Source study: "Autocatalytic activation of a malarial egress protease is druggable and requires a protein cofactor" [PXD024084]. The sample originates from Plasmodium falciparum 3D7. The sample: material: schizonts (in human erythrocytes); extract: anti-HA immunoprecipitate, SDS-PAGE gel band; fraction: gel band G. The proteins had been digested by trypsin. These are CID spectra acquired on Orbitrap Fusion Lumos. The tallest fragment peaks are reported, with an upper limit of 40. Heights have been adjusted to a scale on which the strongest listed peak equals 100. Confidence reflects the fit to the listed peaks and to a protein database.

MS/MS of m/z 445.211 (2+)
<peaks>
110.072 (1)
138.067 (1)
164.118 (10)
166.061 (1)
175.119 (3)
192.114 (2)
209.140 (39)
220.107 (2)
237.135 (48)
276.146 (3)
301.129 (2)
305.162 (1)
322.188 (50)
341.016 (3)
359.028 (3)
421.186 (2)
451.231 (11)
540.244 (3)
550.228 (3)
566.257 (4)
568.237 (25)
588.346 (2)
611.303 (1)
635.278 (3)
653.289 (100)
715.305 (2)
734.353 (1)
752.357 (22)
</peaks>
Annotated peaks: Imm-H (110.072); y1 (175.119); a2 (209.140); b2 (237.135); y2-17 (305.162); y2 (322.188); b4-18 (421.186); y3 (451.231); a5 (540.244); b5-18 (550.228); y4 (566.257); b5 (568.237); y5-18 (635.278); y5 (653.289); b6 (715.305); y6-18 (734.353); y6 (752.357)
Best hit: HVSDEFR
Probability correct: 0.99
Modifications: none
Bonds covered: 6 of 6
Protein: 60S ribosomal protein L3 (PF3D7_1027800, Q8IJC6)